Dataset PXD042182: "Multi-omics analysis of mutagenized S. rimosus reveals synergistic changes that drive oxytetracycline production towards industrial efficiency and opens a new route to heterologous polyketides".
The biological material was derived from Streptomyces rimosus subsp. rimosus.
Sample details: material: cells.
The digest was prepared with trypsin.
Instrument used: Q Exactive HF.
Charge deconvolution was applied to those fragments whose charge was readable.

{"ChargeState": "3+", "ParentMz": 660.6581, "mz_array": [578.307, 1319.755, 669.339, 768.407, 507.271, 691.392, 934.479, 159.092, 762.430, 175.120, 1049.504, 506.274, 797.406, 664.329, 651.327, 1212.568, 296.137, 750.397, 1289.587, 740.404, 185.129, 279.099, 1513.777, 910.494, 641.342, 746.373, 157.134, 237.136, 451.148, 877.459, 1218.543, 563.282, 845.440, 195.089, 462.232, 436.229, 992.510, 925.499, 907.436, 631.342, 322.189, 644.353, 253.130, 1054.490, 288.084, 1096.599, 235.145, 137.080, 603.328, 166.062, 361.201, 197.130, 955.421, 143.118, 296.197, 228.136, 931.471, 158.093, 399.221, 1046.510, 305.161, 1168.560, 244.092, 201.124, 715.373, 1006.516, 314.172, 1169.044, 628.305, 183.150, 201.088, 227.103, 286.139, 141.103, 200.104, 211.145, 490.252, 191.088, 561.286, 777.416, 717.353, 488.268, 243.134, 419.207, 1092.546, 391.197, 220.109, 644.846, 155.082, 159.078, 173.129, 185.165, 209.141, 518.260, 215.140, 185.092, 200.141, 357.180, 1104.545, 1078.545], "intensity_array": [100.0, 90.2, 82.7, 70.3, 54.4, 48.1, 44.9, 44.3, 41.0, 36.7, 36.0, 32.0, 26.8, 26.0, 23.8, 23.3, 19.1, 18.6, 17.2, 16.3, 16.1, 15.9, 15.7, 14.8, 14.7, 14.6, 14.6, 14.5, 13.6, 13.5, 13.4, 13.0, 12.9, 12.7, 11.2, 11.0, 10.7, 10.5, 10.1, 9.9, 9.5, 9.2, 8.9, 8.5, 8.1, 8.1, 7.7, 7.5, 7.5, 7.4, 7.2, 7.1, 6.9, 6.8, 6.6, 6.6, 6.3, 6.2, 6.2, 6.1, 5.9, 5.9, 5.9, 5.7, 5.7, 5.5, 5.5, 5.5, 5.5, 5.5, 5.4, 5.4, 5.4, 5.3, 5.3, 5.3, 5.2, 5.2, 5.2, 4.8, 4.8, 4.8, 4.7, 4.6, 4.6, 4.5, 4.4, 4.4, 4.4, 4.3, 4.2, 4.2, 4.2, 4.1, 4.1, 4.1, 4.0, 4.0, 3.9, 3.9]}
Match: HGTPLYVYDGDALAANFR
P(correct): 0.99
Formula: C90H130N24O27 | Calculated monoisotopic mass: 1978.9537 Da | Organism: Streptomyces rimosus | Order taken from the database: H1-G2, P4-L5
Interpreted peaks: 157.134 int. AL-CO; 158.093 y1-NH3; 159.078 int. GT; 175.120 y1; 183.150 int. PL-CO; 185.129 int. AL; 195.089 b2; 211.145 int. PL; 244.092 int. GDA; 279.099 int. YD; 288.084 int. DGD; 296.137 b3; 305.161 y2-NH3; 322.189 y2; 357.180 int. GDAL; 419.207 y3-NH3; 436.229 y3; 451.148 int. YDGD; 488.268 b5-H2O; 506.274 b5; 507.271 y4; 561.286 y5-NH3; 578.307 y5; 641.342 a6; 651.327 b6-H2O; 669.339 b6; 691.392 y6; 750.397 b7-H2O; 762.430 y7; 768.407 b7; 877.459 y8; 931.471 b8; 934.479 y9; 1049.504 y10; 1212.568 y11; 1218.543 b11; 1289.587 b12